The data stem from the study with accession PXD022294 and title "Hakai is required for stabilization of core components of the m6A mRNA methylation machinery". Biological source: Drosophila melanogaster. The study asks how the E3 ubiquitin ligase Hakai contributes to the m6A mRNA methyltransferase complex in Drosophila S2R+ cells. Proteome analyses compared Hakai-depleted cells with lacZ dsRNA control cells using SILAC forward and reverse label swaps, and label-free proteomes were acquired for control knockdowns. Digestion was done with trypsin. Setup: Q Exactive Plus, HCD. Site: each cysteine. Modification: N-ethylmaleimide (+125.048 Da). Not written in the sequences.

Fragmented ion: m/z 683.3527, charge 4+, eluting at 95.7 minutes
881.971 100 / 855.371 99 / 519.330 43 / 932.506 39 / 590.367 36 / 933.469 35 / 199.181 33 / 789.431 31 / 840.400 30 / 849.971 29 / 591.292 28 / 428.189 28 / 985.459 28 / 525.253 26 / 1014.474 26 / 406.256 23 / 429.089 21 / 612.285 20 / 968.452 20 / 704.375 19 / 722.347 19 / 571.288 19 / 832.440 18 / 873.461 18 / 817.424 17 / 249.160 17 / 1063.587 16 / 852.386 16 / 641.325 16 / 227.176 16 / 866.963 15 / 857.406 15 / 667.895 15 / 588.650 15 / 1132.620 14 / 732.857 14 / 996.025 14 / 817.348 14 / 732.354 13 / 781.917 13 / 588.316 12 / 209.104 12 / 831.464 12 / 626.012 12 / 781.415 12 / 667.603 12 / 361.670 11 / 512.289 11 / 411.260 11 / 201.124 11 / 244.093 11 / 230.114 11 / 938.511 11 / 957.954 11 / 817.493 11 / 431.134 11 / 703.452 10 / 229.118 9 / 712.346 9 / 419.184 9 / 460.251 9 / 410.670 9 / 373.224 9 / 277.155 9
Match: [+26.0157]-RGGGGGGSQDLPM[+15.9949]RPVDFSNLAPFKK, 30%
Peak identities: 881.971 -> y15²⁺, 855.371 -> b10, 519.330 -> y4, 590.367 -> y5, 840.400 -> b17²⁺, 849.971 -> y15-CH4SO²⁺, 428.189 -> b10²⁺, 525.253 -> b7, 1014.474 -> b20²⁺, 612.285 -> b8, 968.452 -> b11, 873.461 -> y15-NH3²⁺, 588.650 -> y15³⁺ 13C, 996.025 -> y17²⁺, 588.316 -> y15³⁺, 626.012 -> y16³⁺, 361.670 -> b9-H2O²⁺, 201.124 -> internal DL-CO, 244.093 -> internal QD, 938.511 -> y16²⁺, 817.493 -> y7, 703.452 -> y6, 229.118 -> internal DL, 712.346 -> internal PM[+15.9949]RPVD, 419.184 -> b10-H2O²⁺, 373.224 -> internal PFK